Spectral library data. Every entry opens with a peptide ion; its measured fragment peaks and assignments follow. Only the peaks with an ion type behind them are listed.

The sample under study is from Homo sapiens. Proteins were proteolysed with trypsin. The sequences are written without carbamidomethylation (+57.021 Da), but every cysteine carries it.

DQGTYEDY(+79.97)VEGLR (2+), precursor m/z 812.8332
(244.096,21) "b(2)"; (283.110,14) "b(3)-18"; (301.117,16) "b(3)"; (384.148,23) "b(4)-18"; (402.166,16) "b(4)";
(474.270,14) "y(4)"; (547.215,31) "b(5)-18"; (565.224,42) "b(5)"; (603.248,11) "y(9)-18^2"; (677.251,15) "b(6)-17";
(691.297,12) "y(11)^2"; (694.274,14) "b(6)"; (816.373,18) "y(6)"; (931.396,70) "y(7)"; (1042.423,17) "y(8)-18";
(1060.440,98) "y(8)"; (1223.496,100) "y(9)"; (1324.556,18) "y(10)"
P(correct): 99%

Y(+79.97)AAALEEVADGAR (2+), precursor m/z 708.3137
(386.110,73) "b(3)"; (457.144,31) "b(4)"; (489.238,42) "y(5)"; (570.233,33) "b(5)"; (588.309,13) "y(6)";
(699.277,18) "b(6)"; (699.315,14) "precursor-18^2"; (717.354,56) "y(7)"; (846.396,95) "y(8)"; (959.477,100) "y(9)";
(1030.510,18) "y(10)"; (1031.516,23) "y(10) M+1"; (1101.543,13) "y(11)"
P(correct): 99%